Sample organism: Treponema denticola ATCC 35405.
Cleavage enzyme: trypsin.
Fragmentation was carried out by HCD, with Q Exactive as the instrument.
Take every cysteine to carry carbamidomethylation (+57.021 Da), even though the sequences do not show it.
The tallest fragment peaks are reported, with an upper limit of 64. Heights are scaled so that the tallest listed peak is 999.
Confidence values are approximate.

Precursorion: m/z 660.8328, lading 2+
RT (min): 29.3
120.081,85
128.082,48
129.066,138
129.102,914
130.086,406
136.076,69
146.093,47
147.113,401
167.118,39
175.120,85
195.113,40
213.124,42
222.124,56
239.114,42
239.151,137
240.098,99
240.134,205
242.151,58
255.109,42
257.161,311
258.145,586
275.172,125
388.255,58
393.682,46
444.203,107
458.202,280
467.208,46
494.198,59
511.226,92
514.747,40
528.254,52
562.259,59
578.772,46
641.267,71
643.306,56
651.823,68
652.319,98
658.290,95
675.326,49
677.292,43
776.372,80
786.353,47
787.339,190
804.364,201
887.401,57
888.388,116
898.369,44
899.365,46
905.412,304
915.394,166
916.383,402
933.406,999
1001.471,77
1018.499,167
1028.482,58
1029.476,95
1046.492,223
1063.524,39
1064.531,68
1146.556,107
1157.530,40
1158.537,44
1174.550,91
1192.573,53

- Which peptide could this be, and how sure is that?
  QQDRFEEIQK (99%)

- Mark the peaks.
  147.113 -> y(1), 275.172 -> y(2), 388.255 -> y(3), 1064.531 -> y(8), 528.254 -> b(4), 675.326 -> b(5), 804.364 -> b(6), 933.406 -> b(7), 467.208 -> b(7)^2, 1046.492 -> b(8), 1174.550 -> b(9), 129.102 -> y(1)-H2O, 130.086 -> y(1)-NH3, 257.161 -> y(2)-H2O, 258.145 -> y(2)-NH3, 239.114 -> b(2)-H2O, 240.098 -> b(2)-NH3, 511.226 -> b(4)-NH3, 658.290 -> b(5)-NH3, 786.353 -> b(6)-H2O, 787.339 -> b(6)-NH3, 393.682 -> b(6)-H2O^2, 915.394 -> b(7)-H2O, 916.383 -> b(7)-NH3, 458.202 -> b(7)-H2O^2, 1028.482 -> b(8)-H2O, 514.747 -> b(8)-H2O^2, 1157.530 -> b(9)-NH3, 578.772 -> b(9)-H2O^2, 776.372 -> a(6), 905.412 -> a(7), 1018.499 -> a(8), 1146.556 -> a(9), 651.823 -> precursor-H2O^2, 652.319 -> precursor-NH3^2, 242.151 -> int(IQ), 562.259 -> int(RFEE), 120.081 -> imm(F), 1158.537 -> b(9)-NH3 13C

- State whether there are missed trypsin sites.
  The missed-cleavage count is 1, with no cut after R4.

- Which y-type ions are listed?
  y1, y2, y3 and y8.